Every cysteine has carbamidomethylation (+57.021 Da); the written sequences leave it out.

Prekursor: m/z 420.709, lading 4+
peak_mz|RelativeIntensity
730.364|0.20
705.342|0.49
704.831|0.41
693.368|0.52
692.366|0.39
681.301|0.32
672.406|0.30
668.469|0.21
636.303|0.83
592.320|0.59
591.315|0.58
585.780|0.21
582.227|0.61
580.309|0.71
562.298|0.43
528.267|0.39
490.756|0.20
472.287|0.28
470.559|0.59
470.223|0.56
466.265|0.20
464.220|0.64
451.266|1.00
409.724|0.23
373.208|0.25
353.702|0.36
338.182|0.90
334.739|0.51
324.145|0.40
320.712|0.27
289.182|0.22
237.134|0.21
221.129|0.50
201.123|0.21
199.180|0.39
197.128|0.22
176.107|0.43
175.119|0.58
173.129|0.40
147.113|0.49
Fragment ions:
175.119: y1
289.182: y4(2+)
353.702: y5(2+)
470.223: y11(3+)
470.559: y11(3+) 13C
528.267: y8(2+)
585.780: y9(2+)
636.303: y10(2+)
704.831: y11(2+)
Peptide call: ATVHTDSFDEFRVR
Chance of being right: 99%
Mods: none | Matched intensity: 24% | Bond coverage: 7 of 13 | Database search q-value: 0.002 | Residues the ladder does not order: A1-V3, S7-D9, F11-V13
Likely interfering peptide: WHEEVEIYR [z=3] - b2 324.145, y2 338.182, y3 451.266, y4 580.309, b4 582.227, b5 681.301

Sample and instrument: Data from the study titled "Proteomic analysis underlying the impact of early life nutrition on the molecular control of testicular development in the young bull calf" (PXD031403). Sample from Bos taurus. Proteolysis was carried out with trypsin. How were the spectra acquired? On Q Exactive, using HCD.